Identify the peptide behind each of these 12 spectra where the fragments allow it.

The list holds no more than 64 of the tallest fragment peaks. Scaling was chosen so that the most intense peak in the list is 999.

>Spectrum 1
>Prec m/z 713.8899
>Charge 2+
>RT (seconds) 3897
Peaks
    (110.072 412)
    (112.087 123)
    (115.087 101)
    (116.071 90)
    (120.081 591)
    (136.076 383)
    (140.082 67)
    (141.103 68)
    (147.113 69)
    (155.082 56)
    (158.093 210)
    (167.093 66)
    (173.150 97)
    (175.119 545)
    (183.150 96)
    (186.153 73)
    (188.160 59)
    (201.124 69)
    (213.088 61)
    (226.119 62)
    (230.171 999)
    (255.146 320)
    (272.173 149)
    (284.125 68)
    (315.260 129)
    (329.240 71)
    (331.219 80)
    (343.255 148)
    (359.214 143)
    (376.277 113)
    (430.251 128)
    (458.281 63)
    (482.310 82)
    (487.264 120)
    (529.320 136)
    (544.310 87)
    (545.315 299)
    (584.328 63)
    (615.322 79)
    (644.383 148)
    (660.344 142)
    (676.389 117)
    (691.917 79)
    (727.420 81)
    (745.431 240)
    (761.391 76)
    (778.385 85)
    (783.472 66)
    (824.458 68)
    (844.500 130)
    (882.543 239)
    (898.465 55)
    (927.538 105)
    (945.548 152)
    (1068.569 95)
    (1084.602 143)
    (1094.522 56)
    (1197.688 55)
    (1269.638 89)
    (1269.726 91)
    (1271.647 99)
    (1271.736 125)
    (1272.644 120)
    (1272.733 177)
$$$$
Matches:
#1 [TMT6plex]-EAVFFQAQTR as its M+1 isotope (prob. 0.98)
Modifications: a TMT 6/10/11-plex tag on the N-terminus | Calculated mass: 1424.7615 Da
Annotated peaks: 230.171 [cleaved tag], 120.081 [immonium F], 175.119 [y1], 158.093 [y1-NH3], 359.214 [b1], 529.320 [b3], 430.251 [b2], 112.087 [immonium R-NH3], 676.389 [b4], 331.219 [a1]

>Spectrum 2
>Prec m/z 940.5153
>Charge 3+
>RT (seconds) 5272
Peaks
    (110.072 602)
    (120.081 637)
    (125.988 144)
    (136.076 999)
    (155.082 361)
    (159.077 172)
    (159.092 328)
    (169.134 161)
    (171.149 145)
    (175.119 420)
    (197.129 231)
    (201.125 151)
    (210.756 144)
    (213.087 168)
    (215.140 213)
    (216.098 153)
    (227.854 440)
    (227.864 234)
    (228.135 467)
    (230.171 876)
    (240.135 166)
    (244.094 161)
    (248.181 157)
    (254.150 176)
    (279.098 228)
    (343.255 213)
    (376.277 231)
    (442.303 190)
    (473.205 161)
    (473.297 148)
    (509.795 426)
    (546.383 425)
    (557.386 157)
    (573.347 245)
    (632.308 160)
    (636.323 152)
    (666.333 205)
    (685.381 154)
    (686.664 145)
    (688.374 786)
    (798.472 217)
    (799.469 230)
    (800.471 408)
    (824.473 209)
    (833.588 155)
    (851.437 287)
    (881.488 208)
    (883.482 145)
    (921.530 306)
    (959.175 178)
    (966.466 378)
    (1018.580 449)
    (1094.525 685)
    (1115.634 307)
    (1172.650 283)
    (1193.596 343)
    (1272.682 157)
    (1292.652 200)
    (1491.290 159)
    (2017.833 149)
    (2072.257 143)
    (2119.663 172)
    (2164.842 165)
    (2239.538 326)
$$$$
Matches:
#1 [TMT6plex]-ETLDYDQVVQLIGPPPYDLGK[TMT6plex] as its M+1 isotope (prob. 0.99)
Modifications: a TMT 6/10/11-plex tag on the N-terminus and a TMT 6/10/11-plex tag on K21 | Calculated mass: 2817.5206 Da | Protein match: EG:100G10.7 protein (Spg7, O76867)
Annotated peaks: 136.076 [immonium Y], 230.171 [cleaved tag], 688.374 [b4], 1094.525 [b7], 1018.580 [y7], 509.795 [y7++], 546.383 [y3], 966.466 [b6], 1193.596 [b8], 1115.634 [y8], 921.530 [y6], 851.437 [b5], 1172.650 [y9], 573.347 [b3], 376.277 [y1], 824.473 [y5], 1292.652 [b9], 473.205 [int. PPYD]

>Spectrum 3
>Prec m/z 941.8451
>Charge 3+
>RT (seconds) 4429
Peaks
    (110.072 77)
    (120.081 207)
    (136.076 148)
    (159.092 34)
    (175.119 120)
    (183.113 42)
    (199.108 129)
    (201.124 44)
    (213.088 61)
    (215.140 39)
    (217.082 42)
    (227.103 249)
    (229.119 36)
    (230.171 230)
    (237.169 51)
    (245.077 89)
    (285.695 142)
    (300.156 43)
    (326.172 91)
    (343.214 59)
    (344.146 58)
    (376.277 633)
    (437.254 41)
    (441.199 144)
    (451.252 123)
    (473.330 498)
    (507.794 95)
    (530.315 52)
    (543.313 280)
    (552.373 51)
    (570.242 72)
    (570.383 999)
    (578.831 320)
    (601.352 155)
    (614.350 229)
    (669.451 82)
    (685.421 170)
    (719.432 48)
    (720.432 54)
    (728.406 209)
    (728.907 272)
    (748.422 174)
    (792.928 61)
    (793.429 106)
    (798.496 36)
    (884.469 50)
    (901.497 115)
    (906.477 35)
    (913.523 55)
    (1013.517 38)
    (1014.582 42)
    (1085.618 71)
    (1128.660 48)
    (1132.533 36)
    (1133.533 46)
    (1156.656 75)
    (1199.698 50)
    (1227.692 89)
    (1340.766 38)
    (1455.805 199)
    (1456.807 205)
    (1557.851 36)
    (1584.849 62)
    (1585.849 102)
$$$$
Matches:
#1 [TMT6plex]-RLADSEIAAALDEPEVDEVPPK[TMT6plex] as its M+1 isotope (prob. 0.99)
Modifications: a TMT 6/10/11-plex tag on the N-terminus and a TMT 6/10/11-plex tag on K22 | Calculated mass: 2821.5115 Da | Protein match: Recombination repair protein 1 (Rrp1, P27864)
Annotated peaks: 376.277 [y1], 473.330 [y2], 578.831 [b9++], 543.313 [b8++], 728.907 [b12++ M+1], 227.103 [int. EP], 230.171 [cleaved tag], 614.350 [b10++], 728.406 [b12++], 1456.807 [b12 M+1], 1455.805 [b12], 685.421 [b4], 441.199 [int. PEVD], 199.108 [int. EP-CO], 451.252 [b6++], 901.497 [b6], 793.429 [b13++ M+1], 1585.849 [b13 M+1], 507.794 [b7++], 326.172 [int. PEV], 245.077 [int. DE], 1227.692 [b10], 669.451 [y4], 1156.656 [b9], 570.242 [int. PEVDE], 1085.618 [b8], 1584.849 [b13], 792.928 [b13++], 343.214 [b4++], 344.146 [int. EVD], 913.523 [y6], 237.169 [y2++], 552.373 [y3-H2O], 884.469 [b6-NH3], 1199.698 [a10], 1128.660 [a9], 201.124 [int. LD-CO], 300.156 [int. LAD], 217.082 [int. SE], 1014.582 [b7], 1340.766 [b11], 229.119 [int. LD], 798.496 [y5]

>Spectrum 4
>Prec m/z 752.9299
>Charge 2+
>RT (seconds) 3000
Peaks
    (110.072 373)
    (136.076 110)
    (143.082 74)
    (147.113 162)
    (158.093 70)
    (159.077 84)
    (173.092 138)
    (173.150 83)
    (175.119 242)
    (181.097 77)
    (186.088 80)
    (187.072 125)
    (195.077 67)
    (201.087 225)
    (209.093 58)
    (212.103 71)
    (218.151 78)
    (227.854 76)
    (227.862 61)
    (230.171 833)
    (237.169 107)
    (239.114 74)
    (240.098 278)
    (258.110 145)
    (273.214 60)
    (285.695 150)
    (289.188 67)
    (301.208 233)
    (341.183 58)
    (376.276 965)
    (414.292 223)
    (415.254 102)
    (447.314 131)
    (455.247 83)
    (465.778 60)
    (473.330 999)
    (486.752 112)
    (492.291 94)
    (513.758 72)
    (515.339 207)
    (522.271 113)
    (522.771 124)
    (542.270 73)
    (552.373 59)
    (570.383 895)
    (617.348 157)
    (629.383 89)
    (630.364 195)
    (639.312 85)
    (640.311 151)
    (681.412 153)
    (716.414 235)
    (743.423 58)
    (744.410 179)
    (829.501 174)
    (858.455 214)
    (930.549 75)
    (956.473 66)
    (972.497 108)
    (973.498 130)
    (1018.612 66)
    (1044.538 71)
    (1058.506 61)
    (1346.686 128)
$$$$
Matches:
#1 TGQTVLTAGSAAAK[TMT6plex] (prob. 0.35)
Annotated peaks: 376.276 [y1], 230.171 [cleaved tag], 716.414 [y6-NH3], 744.410 [precursor-NH3++], 447.314 [y2], 159.077 [b2], 1018.612 [y9]

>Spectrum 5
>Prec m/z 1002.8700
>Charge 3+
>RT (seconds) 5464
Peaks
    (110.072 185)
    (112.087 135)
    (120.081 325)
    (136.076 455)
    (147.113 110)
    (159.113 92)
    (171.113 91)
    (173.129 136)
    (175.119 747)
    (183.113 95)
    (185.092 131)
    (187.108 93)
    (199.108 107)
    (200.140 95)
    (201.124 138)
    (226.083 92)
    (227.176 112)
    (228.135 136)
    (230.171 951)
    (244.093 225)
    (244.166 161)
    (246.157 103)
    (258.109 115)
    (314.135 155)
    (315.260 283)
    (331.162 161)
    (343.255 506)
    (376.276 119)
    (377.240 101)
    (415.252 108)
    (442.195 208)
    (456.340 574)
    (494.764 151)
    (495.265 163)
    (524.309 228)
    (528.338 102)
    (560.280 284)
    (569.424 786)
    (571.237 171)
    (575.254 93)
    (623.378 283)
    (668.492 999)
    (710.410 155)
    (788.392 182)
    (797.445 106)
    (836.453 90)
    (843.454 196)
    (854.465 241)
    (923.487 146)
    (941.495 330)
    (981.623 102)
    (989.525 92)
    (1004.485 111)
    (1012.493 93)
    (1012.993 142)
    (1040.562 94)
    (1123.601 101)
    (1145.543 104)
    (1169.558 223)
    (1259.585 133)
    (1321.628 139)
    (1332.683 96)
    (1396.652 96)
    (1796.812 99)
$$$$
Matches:
#1 [TMT6plex]-ILLVPTDQEIESVFSDETAENLRR as its M+3 isotope (prob. 0.90)
Modifications: a TMT 6/10/11-plex tag on the N-terminus | Calculated mass: 3002.5763 Da | Protein match: Integrator complex subunit 3 (IntS3, Q7PLS8)
Annotated peaks: 668.492 [b4], 230.171 [cleaved tag], 569.424 [b3], 175.119 [y1], 456.340 [b2], 343.255 [b1], 120.081 [immonium F], 315.260 [a1], 442.195 [int. PTDQ], 571.237 [int. PTDQE], 495.265 [y8++ M+1], 314.135 [int. PTD], 494.764 [y8++], 112.087 [immonium R-NH3], 981.623 [b7]

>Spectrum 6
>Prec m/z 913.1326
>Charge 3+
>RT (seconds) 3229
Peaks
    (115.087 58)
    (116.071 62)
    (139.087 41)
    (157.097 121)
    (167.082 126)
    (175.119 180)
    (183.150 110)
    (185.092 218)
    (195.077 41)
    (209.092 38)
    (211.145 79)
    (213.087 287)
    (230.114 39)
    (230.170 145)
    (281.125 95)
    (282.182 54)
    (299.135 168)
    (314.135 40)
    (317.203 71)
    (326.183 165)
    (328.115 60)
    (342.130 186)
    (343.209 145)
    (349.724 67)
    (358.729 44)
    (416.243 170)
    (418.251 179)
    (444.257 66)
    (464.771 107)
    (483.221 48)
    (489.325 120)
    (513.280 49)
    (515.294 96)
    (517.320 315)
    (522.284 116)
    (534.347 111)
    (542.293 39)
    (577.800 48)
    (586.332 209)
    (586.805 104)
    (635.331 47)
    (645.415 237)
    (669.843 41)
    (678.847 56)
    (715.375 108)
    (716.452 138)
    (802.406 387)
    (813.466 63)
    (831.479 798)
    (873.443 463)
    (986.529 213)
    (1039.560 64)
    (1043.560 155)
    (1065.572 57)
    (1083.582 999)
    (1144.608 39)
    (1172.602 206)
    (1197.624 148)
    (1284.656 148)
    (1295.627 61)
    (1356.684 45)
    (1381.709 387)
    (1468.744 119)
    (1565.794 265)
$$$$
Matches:
#1 STVK[TMT6plex]ADPDEPSPSNPLASEAATPAR (prob. 0.99)
Modifications: a TMT 6/10/11-plex tag on K4 | Calculated mass: 2736.3769 Da | Protein match: Aspartyl-tRNA synthetase, mitochondrial, isoform D (AspRS-m, M9PDL2)
Annotated peaks: 1083.582 [y11], 831.479 [b6], 873.443 [y9], 802.406 [y8], 1381.709 [y14], 213.087 [int. DP], 1565.794 [y16], 645.415 [b4], 185.092 [int. PS], 986.529 [y10], 586.332 [y6], 1172.602 [b9], 342.130 [int. PDE], 175.119 [y1], 416.243 [b6++], 299.135 [int. PSN], 326.183 [y3-NH3], 1043.560 [b8], 1197.624 [y12], 1284.656 [y13], 230.170 [cleaved tag], 343.209 [y3], 716.452 [b5], 167.082 [int. PS-H2O], 157.097 [int. PS-CO], 1468.744 [y15], 522.284 [b8++], 183.150 [int. PL-CO], 715.375 [y7], 464.771 [b7++], 586.805 [b9++], 515.294 [y5], 281.125 [int. PSN-H2O], 211.145 [int. PL], 349.724 [b5-H2O++], 444.257 [y4], 813.466 [b6-H2O], 328.115 [int. DPD], 1065.572 [y11-H2O], 678.847 [b11++], 282.182 [int. PLA], 513.280 [b8-H2O++], 483.221 [int. PSPSN], 577.800 [b9-H2O++], 635.331 [b10++], 1356.684 [b11], 358.729 [b5++], 669.843 [b11-H2O++], 314.135 [int. EPS], 542.293 [y11++], 1144.608 [a9]

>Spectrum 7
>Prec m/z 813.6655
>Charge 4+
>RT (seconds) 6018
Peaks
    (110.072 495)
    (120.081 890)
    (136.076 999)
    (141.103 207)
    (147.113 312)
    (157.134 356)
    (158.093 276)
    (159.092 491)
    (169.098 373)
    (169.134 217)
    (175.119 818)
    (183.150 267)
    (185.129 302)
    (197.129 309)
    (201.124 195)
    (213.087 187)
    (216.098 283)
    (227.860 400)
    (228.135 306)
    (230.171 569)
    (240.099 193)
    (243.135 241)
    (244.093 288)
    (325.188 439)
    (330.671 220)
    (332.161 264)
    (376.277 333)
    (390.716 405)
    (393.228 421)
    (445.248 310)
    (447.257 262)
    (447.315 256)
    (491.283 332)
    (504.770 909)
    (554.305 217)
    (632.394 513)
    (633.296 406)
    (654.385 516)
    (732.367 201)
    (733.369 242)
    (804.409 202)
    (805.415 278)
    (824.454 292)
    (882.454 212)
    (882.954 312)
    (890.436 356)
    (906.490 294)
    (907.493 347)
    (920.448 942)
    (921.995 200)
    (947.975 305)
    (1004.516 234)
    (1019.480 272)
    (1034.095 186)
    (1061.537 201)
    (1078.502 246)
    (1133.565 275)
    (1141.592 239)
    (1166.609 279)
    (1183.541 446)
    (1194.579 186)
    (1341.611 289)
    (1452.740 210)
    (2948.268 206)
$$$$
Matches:
#1 [TMT6plex]-FNWQDPLNLESQLTEEEVAIRDAFR as its M+2 isotope (prob. 0.90)
Modifications: a TMT 6/10/11-plex tag on the N-terminus | Calculated mass: 3248.6305 Da | Protein match: glutaryl-CoA dehydrogenase (ETF) (152078_at, Q9VMC6)
Annotated peaks: 920.448 [b5], 120.081 [immonium F], 175.119 [y1], 230.171 [cleaved tag], 159.092 [immonium W], 325.188 [int. PLN], 393.228 [y3], 491.283 [b2], 882.954 [y15++ M+1], 805.415 [b4], 158.093 [y1-NH3], 882.454 [y15++]

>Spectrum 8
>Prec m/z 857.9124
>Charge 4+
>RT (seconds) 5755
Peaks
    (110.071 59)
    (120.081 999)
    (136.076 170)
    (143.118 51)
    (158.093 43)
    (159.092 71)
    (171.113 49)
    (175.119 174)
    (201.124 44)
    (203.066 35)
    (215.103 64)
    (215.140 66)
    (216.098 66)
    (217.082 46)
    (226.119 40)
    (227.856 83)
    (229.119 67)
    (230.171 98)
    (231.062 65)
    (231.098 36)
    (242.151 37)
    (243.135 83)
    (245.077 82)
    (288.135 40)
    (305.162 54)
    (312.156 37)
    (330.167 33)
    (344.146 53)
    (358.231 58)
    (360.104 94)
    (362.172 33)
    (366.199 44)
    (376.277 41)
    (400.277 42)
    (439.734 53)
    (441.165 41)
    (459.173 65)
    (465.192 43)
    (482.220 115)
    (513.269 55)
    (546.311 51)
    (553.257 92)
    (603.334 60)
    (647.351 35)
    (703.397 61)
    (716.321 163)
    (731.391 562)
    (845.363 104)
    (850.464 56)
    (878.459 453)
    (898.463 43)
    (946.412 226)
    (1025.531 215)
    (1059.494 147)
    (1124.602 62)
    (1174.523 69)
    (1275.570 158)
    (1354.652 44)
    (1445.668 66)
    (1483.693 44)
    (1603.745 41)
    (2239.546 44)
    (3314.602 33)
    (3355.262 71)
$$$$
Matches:
#1 [TMT6plex]-QSTGQFFVDDEVLESAGITDLTEYAC[Carbamidomethyl]FR as its M+1 isotope (prob. 0.99)
Modifications: a TMT 6/10/11-plex tag on the N-terminus and carbamidomethylation on C26 | Calculated mass: 3426.6129 Da | Protein match: Hydroxysteroid dehydrogenase-like protein 2 (Hsdl2, Q9VB10)
Annotated peaks: 120.081 [immonium F], 731.391 [b5], 878.459 [b6], 946.412 [y7], 1025.531 [b7], 175.119 [y1], 136.076 [immonium Y], 716.321 [y5], 1275.570 [y10], 1059.494 [y8], 482.220 [y3], 845.363 [y6], 230.171 [cleaved tag], 360.104 [int. DDE], 553.257 [y4], 243.135 [int. LE], 245.077 [int. DE], 1174.523 [y9], 229.119 [int. EV], 1445.668 [y12], 215.140 [int. IT], 216.098 [int. SAG], 459.173 [int. VDDE], 231.062 [int. DD], 215.103 [int. VD], 1124.602 [b8], 703.397 [a5], 603.334 [b4], 358.231 [b1], 850.464 [a6], 305.162 [y2-NH3], 344.146 [int. DEV], 546.311 [b3], 143.118 [int. GI-CO], 171.113 [int. GI], 217.082 [int. ES], 1354.652 [b10], 1483.693 [b11], 201.124 [int. EV-CO], 158.093 [y1-NH3], 465.192 [y3-NH3], 1603.745 [y14], 312.156 [int. LES-H2O], 242.151 [int. AGI], 231.098 [int. TE], 203.066 [int. DD-CO], 362.172 [int. FVD], 330.167 [int. LES]

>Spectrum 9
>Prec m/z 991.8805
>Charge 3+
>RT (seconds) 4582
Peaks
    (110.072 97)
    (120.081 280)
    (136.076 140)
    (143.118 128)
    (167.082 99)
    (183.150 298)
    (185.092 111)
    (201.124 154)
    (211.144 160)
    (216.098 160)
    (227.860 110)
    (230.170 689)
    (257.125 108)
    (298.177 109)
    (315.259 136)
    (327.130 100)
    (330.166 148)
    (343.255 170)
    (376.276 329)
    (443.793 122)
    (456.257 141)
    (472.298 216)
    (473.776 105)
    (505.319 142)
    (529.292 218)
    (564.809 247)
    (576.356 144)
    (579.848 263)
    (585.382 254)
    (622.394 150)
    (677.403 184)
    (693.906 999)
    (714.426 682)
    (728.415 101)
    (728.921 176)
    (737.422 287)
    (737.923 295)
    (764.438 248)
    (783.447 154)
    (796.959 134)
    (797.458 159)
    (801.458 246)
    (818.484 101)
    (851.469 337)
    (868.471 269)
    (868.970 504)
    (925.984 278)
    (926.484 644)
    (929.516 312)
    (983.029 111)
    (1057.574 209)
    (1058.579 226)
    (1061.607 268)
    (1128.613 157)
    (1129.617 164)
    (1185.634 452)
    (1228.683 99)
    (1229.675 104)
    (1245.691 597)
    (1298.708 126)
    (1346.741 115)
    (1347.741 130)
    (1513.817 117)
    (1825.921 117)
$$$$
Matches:
#1 [TMT6plex]-LELESQQAGIVDITPSPLSSTAEK[TMT6plex] as its M+2 isotope (prob. 0.99)
Modifications: a TMT 6/10/11-plex tag on the N-terminus and a TMT 6/10/11-plex tag on K24 | Calculated mass: 2970.6167 Da | Protein match: 205 kDa microtubule-associated protein (Map205, P23226)
Annotated peaks: 230.170 [cleaved tag], 714.426 [b4], 1245.691 [y10], 1185.634 [b9], 851.469 [y6], 376.276 [y1], 929.516 [b6], 1061.607 [y8], 585.382 [b3], 764.438 [y5], 801.458 [b5], 1058.579 [b7 M+1], 472.298 [b2], 1057.574 [b7], 677.403 [y4], 343.255 [b1], 1129.617 [y20++], 1128.613 [b8], 783.447 [b5-H2O], 330.166 [int. LES], 576.356 [y3], 505.319 [y2], 315.259 [a1], 1347.741 [y11 M+1], 1298.708 [b10], 1346.741 [y11], 298.177 [int. SPL], 257.125 [int. QAG], 473.776 [y7-H2O++]

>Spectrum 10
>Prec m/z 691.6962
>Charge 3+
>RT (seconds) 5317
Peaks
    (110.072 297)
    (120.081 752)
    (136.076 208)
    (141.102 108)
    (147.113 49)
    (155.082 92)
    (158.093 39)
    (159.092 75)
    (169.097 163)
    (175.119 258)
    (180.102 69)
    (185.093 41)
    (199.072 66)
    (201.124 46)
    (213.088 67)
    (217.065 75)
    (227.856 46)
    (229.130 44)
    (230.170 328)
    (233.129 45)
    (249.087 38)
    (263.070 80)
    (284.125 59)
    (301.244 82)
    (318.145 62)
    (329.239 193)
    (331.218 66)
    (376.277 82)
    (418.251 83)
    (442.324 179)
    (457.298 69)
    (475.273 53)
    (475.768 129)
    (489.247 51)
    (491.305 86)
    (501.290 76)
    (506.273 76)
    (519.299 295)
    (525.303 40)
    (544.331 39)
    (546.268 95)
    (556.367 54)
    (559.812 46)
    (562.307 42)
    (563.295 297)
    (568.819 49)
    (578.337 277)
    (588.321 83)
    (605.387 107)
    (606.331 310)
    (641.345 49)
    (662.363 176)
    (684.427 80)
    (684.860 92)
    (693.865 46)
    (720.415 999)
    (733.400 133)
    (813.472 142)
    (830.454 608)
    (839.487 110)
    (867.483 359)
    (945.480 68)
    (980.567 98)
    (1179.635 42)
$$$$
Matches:
#1 [TMT6plex]-VLYDFIM[Oxidation]DPAVGPYAR as its M+1 isotope (prob. 0.99)
Modifications: a TMT 6/10/11-plex tag on the N-terminus and oxidation on M7 | Calculated mass: 2071.0651 Da | Protein match: Sphingolipid delta(4)-desaturase DES1 (ifc, Q94515)
Annotated peaks: 720.415 [b4], 120.081 [immonium F], 830.454 [y8], 867.483 [b5], 230.170 [cleaved tag], 563.295 [y5], 175.119 [y1], 136.076 [immonium Y], 329.239 [b1], 442.324 [b2], 662.363 [y6], 169.097 [int. PA], 733.400 [y7], 839.487 [a5], 141.102 [int. PA-CO], 605.387 [b3], 980.567 [b6], 546.268 [y5-NH3], 155.082 [int. GP], 301.244 [a1], 263.070 [int. M[Oxidation]D], 506.273 [y4], 945.480 [y9], 213.088 [int. DP], 318.145 [int. GPY], 284.125 [int. DPA], 489.247 [y4-NH3], 229.130 [y2-NH3], 185.093 [int. DP-CO], 158.093 [y1-NH3]

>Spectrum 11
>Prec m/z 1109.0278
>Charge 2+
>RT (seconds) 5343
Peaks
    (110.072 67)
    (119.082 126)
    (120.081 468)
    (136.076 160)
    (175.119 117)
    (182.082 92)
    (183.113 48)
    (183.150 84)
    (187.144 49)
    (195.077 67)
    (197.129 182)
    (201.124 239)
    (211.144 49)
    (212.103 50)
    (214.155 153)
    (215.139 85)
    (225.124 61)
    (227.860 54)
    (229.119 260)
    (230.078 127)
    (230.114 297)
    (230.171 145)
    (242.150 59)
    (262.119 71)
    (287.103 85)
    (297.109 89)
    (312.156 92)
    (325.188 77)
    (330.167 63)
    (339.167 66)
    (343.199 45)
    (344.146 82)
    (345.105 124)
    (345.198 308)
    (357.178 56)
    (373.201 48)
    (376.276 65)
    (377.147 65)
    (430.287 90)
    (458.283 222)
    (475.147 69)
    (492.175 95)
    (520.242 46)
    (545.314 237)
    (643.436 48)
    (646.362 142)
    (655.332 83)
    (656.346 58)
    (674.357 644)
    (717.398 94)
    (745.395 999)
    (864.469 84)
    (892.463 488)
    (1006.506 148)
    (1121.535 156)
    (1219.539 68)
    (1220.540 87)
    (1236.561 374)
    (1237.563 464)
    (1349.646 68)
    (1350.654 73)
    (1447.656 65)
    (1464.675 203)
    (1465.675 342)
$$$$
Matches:
#1 [TMT6plex]-DISEAFNDDLDLTQIDY as its M+1 isotope (prob. 0.99)
Modifications: a TMT 6/10/11-plex tag on the N-terminus | Calculated mass: 2215.0371 Da | Protein match: DNA primase large subunit (Prim2, Q9VPH2)
Annotated peaks: 745.395 [b5], 674.357 [b4], 892.463 [b6], 120.081 [immonium F], 1237.563 [b9 M+1], 1236.561 [b9], 1465.675 [b11 M+1], 345.198 [b1], 230.114 [int. TQ], 229.119 [int. DL], 201.124 [int. IS], 545.314 [b3], 458.283 [b2], 1464.675 [b11], 197.129 [int. LT-H2O], 136.076 [immonium Y], 1121.535 [b8], 214.155 [int. QI-CO], 1006.506 [b7], 230.171 [cleaved tag], 646.362 [a4], 230.078 [int. ND], 345.105 [int. NDD], 492.175 [int. FNDD], 717.398 [a5], 312.156 [int. ISE-H2O], 182.082 [y1], 430.287 [a2], 297.109 [y2], 1220.540 [b9-NH3 M+1], 215.139 [int. LT], 864.469 [a6], 344.146 [int. DDL], 325.188 [int. LTQ-H2O], 1350.654 [b10 M+1], 262.119 [int. FN], 1349.646 [b10], 1219.539 [b9-NH3], 377.147 [int. FND], 1447.656 [b11-NH3], 330.167 [int. ISE], 242.150 [int. QI], 656.346 [b4-H2O], 357.178 [int. QID], 212.103 [int. TQ-H2O], 187.144 [int. LT-CO], 183.113 [int. IS-H2O], 520.242 [y4-H2O], 343.199 [int. LTQ]

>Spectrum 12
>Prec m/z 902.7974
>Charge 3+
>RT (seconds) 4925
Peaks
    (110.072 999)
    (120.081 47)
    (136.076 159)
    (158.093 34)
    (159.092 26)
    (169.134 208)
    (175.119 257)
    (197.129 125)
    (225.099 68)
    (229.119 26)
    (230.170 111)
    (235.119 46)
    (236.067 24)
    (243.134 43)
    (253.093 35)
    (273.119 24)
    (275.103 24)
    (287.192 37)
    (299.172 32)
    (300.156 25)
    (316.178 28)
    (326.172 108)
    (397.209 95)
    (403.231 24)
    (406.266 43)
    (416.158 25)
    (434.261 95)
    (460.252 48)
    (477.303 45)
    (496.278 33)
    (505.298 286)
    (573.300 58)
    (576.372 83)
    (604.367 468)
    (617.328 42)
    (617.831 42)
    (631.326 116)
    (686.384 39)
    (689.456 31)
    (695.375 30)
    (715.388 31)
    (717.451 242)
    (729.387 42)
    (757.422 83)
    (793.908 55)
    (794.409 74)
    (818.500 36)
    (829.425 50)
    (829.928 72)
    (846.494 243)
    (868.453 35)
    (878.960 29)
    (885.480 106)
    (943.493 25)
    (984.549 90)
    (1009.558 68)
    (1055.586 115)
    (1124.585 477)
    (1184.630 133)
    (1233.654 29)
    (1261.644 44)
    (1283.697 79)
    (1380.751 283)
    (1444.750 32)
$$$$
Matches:
#1 [TMT6plex]-GFAVIEYDHPVEAVQAISM[Oxidation]LDR as its M+1 isotope (prob. 0.99)
Modifications: a TMT 6/10/11-plex tag on the N-terminus and oxidation on M19 | Calculated mass: 2704.3733 Da | Protein match: FI21236p1 (rump, Q9VHC7)
Annotated peaks: 110.072 [immonium H], 1124.585 [b8], 604.367 [b4], 505.298 [b3], 1380.751 [y13-CH4SO], 175.119 [y1], 846.494 [b6], 717.451 [b5], 169.134 [int. PV-CO], 136.076 [immonium Y], 1184.630 [y11-CH4SO], 197.129 [int. PV], 631.326 [b9++], 1055.586 [y10-CH4SO], 230.170 [cleaved tag], 326.172 [int. PVE], 885.480 [y8-CH4SO], 397.209 [int. PVEA], 434.261 [b2], 984.549 [y9-CH4SO], 576.372 [a4], 757.422 [y7-CH4SO], 1283.697 [y12-CH4SO], 794.409 [b12++ M+1], 829.928 [b13++ M+1], 1009.558 [b7], 225.099 [int. DH-CO], 573.300 [y5-CH4SO], 793.908 [b12++], 829.425 [b13++], 120.081 [immonium F], 235.119 [int. HP], 477.303 [a3], 1261.644 [b9], 243.134 [int. IE], 406.266 [a2], 729.387 [b11++], 686.384 [y6-CH4SO], 287.192 [b1], 818.500 [a6], 253.093 [int. DH], 158.093 [y1-NH3], 496.278 [int. PVEAV], 299.172 [int. AVQ], 1444.750 [y13], 689.456 [a5], 878.960 [b14++], 1233.654 [a9], 229.119 [int. VE], 416.158 [int. YDH], 300.156 [int. VEA], 273.119 [y2-NH3], 403.231 [y3]

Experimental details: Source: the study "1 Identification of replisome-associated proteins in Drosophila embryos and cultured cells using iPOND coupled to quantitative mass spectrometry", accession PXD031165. Material from Drosophila melanogaster was analysed. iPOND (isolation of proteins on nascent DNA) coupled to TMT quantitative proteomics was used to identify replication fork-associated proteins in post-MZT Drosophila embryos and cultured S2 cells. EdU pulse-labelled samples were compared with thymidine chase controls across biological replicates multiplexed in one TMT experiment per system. The sample: extract: iPOND streptavidin pull-down of EdU-labelled nascent chromatin; multiplexed conditions: EdU pulse and thymidine chase replicates. Peptides were produced with trypsin as the protease. Fragmented by HCD.